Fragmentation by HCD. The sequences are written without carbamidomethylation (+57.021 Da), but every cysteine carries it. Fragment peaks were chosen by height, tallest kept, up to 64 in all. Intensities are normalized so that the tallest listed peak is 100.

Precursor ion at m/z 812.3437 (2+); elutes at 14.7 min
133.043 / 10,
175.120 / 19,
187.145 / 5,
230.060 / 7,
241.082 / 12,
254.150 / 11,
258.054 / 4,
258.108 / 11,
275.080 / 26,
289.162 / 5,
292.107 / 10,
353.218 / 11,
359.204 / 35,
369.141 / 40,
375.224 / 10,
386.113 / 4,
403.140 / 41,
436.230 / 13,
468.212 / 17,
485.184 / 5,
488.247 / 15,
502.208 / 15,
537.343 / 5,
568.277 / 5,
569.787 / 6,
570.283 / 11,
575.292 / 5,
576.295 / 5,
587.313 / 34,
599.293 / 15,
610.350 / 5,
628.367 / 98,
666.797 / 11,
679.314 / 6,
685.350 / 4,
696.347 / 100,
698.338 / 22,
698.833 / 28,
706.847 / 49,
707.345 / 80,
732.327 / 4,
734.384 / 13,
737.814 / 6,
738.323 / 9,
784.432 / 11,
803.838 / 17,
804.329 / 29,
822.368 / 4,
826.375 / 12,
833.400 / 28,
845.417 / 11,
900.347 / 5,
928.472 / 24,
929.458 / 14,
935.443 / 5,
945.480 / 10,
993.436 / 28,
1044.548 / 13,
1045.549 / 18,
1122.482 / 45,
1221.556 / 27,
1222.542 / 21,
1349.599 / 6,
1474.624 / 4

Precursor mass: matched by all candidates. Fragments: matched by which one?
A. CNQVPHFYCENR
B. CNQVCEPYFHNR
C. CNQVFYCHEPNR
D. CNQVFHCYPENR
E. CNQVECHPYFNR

Answer E: CNQVECHPYFNR. Matched b and y ions per candidate: 9 for A, 10 for B, 9 for C, 9 for D and 14 for E.

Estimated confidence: secure
Peaks accounted for:
- 175.120: y1
- 289.162: y2
- 436.230: y3
- 599.293: y4
- 696.347: y5
- 833.400: y6
- 993.436: y7
- 1122.482: y8
- 1221.556: y9
- 1349.599: y10
- 732.327: y11²⁺
- 275.080: b2
- 403.140: b3
- 502.208: b4
- 679.314: y5-NH3
- 666.797: y10-NH3²⁺
- 258.054: b2-NH3
- 386.113: b3-NH3
- 485.184: b4-NH3
- 133.043: a1
- 803.838: p-NH3²⁺